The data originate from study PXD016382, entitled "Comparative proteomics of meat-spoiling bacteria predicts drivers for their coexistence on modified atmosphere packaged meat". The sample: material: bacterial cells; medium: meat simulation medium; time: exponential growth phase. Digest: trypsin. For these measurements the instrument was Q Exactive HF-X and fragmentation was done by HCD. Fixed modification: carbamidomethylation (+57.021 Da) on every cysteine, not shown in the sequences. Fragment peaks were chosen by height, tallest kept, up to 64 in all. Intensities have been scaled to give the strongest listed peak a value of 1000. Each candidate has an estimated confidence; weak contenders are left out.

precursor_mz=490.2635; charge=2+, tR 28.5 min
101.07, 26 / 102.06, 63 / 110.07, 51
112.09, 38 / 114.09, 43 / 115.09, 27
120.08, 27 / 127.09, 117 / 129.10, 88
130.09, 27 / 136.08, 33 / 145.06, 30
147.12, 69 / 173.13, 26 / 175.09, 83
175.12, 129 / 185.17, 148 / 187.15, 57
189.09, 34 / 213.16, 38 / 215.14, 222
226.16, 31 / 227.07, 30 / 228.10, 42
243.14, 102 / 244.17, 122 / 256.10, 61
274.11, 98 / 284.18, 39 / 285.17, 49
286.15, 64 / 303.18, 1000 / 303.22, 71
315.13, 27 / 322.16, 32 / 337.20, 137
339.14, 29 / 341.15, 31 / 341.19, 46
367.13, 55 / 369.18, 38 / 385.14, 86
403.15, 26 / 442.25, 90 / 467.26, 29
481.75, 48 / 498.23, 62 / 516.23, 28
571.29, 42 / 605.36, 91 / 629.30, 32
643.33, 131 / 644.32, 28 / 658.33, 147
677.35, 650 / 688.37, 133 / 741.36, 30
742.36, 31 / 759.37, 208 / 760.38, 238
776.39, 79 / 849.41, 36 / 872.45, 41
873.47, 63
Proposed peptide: ITM[Oxidation]AMIQR [40%]; ITMAM[Oxidation]IQR [20%]; none of these [40%]
Assignments for the first candidate:
| m/z | ion |
|---|---|
| 175.12 | y_1 |
| 303.18 | y_2 |
| 215.14 | b_2 |
| 677.35 | b_6 |
| 286.15 | y_2-NH3 |
| 849.41 | y_7-NH3 |
| 187.15 | a_2 |
| 481.75 | prec-NH3 2+ |